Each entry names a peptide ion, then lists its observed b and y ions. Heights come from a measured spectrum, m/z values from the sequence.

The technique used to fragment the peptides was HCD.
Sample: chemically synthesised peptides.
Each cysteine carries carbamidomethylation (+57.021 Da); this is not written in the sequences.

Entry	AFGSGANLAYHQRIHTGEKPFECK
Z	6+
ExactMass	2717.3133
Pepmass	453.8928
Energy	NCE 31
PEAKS
147.113 / 490 <y1>;
219.113 / 380 <b2>;
276.134 / 108 <b3>;
292.131 / 76 <y4++>;
307.143 / 999 <y2>;
340.657 / 886 <y5++>;
420.188 / 316 <b5>;
436.186 / 341 <y3>;
491.225 / 103 <b6>;
496.257 / 73 <b14+++>;
501.258 / 630 <y12+++>;
543.944 / 390 <y13+++>;
548.261 / 208 <y9++>;
583.254 / 310 <y4>;
589.630 / 851 <y14+++>;
605.268 / 157 <b7>;
643.984 / 543 <y15+++>;
667.664 / 651 <y16+++>;
680.307 / 951 <y5>;
687.339 / 86 <b13++>;
705.358 / 217 <y17+++>;
743.372 / 181 <y18+++>;
808.402 / 101 <y6>;
815.412 / 242 <y13++>;
883.941 / 122 <y14++>;
965.473 / 113 <y15++>;
994.466 / 112 <y8>

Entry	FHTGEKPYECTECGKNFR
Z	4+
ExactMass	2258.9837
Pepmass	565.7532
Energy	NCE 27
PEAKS
175.119 / 67 <y1>;
285.135 / 544 <b2>;
386.182 / 76 <b3>;
391.192 / 94 <y6++>;
436.230 / 45 <y3>;
506.237 / 36 <y8++>;
520.891 / 180 <y12+++>;
545.254 / 82 <b9++>;
563.589 / 46 <y13+++>;
572.246 / 50 <b5>;
586.253 / 100 <y9++>;
621.347 / 74 <y5>;
625.610 / 186 <y15+++>;
650.774 / 104 <y10++>;
659.293 / 999 <y16+++>;
700.341 / 149 <b6>;
704.979 / 80 <y17+++>;
732.306 / 129 <y11++>;
780.832 / 253 <y12++>

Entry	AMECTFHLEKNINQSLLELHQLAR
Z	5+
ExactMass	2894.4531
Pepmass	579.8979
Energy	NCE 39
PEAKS
175.119 / 367 <y1>;
203.085 / 190 <b2>;
246.156 / 201 <y2>;
312.682 / 471 <y5++>;
359.240 / 409 <y3>;
369.224 / 168 <y6++>;
433.746 / 87 <y7++>;
487.299 / 988 <y4>;
490.288 / 190 <y8++>;
546.830 / 110 <y9++>;
590.346 / 115 <y10++>;
624.358 / 999 <y5>;
654.375 / 45 <y11++>;
711.397 / 66 <y12++>;
737.442 / 586 <y6>;
768.425 / 39 <y19+++>;
866.484 / 659 <y7>;
889.008 / 20 <y15++>;
979.568 / 450 <y8>;
1092.652 / 161 <y9>;
1179.684 / 212 <y10>;
1307.743 / 45 <y11>;
1421.786 / 40 <y12>

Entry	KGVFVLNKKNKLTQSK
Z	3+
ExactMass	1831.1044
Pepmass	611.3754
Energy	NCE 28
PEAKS
147.113 / 229 <y1>;
186.124 / 95 <b2>;
234.145 / 79 <y2>;
285.192 / 63 <b3>;
362.203 / 39 <y3>;
463.251 / 71 <y4>;
473.788 / 111 <y8++>;
507.827 / 183 <b9++>;
531.329 / 42 <b5>;
537.835 / 62 <y9++>;
564.848 / 68 <b10++>;
576.335 / 78 <y5>;
594.857 / 60 <y10++>;
628.896 / 59 <b11++>;
651.399 / 132 <y11++>;
685.438 / 51 <b12++>;
700.933 / 149 <y12++>;
704.430 / 72 <y6>;
758.456 / 46 <b7>;
774.467 / 421 <y13++>;
799.991 / 82 <b14++>;
818.473 / 199 <y7>;
824.001 / 149 <y14++>;
843.507 / 127 <b15++>;
852.512 / 999 <y15++>;
886.551 / 57 <b8>;
946.568 / 92 <y8>

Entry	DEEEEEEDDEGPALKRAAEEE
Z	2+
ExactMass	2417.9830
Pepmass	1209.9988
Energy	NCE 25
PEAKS
374.119 / 178 <b3>;
503.162 / 179 <b4>;
548.220 / 95 <y5>;
632.205 / 286 <b5>;
704.321 / 415 <y6>;
761.247 / 295 <b6>;
829.879 / 211 <y15++>;
832.416 / 400 <y7>;
890.290 / 319 <b7>;
894.400 / 320 <y16++>;
936.393 / 145 <b16++>;
945.500 / 212 <y8>;
958.921 / 460 <y17++>;
971.911 / 225 <b17++>;
1005.317 / 247 <b8>;
1007.430 / 397 <b18++>;
1023.443 / 385 <y18++>;
1071.951 / 729 <b19++>;
1087.964 / 583 <y19++>;
1113.590 / 330 <y10>;
1120.344 / 513 <b9>;
1136.472 / 870 <b20++>;
1152.485 / 999 <y20++>;
1170.611 / 666 <y11>;
1249.386 / 157 <b10>;
1299.654 / 578 <y12>;
1414.681 / 267 <y13>

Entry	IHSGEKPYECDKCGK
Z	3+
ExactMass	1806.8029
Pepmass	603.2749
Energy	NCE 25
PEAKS
251.150 / 430 <b2>;
338.182 / 52 <b3>;
492.260 / 39 <y4>;
578.742 / 62 <y9++>;
658.782 / 24 <b11++>;
735.821 / 89 <y12++>;
779.337 / 999 <y13++>;
847.867 / 42 <y14++>;
1156.476 / 41 <y9>

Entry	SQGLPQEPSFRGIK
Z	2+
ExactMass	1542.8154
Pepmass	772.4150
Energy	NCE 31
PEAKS
147.113 / 33 <y1>;
216.098 / 258 <b2>;
260.197 / 3 <y2>;
273.119 / 748 <b3>;
317.218 / 13 <y3>;
386.203 / 123 <b4>;
473.319 / 13 <y4>;
483.256 / 7 <b5>;
531.291 / 13 <y9++>;
579.817 / 669 <y10++>;
611.315 / 11 <b6>;
620.388 / 10 <y5>;
636.359 / 44 <y11++>;
642.820 / 7 <b12++>;
664.870 / 93 <y12++>;
699.362 / 14 <b13++>;
707.420 / 14 <y6>;
728.899 / 6 <y13++>;
740.357 / 37 <b7>;
804.473 / 364 <y7>;
933.515 / 106 <y8>;
1061.574 / 47 <y9>;
1071.510 / 3 <b10>;
1158.627 / 999 <y10>;
1227.612 / 11 <b11>;
1271.711 / 12 <y11>;
1284.633 / 6 <b12>;
1328.732 / 74 <y12>;
1397.717 / 12 <b13>

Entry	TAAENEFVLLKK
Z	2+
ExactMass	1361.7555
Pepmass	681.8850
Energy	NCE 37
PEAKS
147.113 / 135 <y1>;
173.092 / 999 <b2>;
244.129 / 236 <b3>;
275.208 / 308 <y2>;
373.172 / 17 <b4>;
388.292 / 199 <y3>;
438.781 / 3 <y7++>;
487.215 / 21 <b5>;
495.803 / 21 <y8++>;
501.376 / 250 <y4>;
560.324 / 12 <y9++>;
595.843 / 20 <y10++>;
600.444 / 116 <y5>;
616.257 / 27 <b6>;
631.361 / 10 <y11++>;
747.513 / 143 <y6>;
763.326 / 9 <b7>;
876.555 / 71 <y7>;
990.598 / 126 <y8>;
1119.641 / 58 <y9>;
1190.678 / 83 <y10>;
1261.715 / 9 <y11>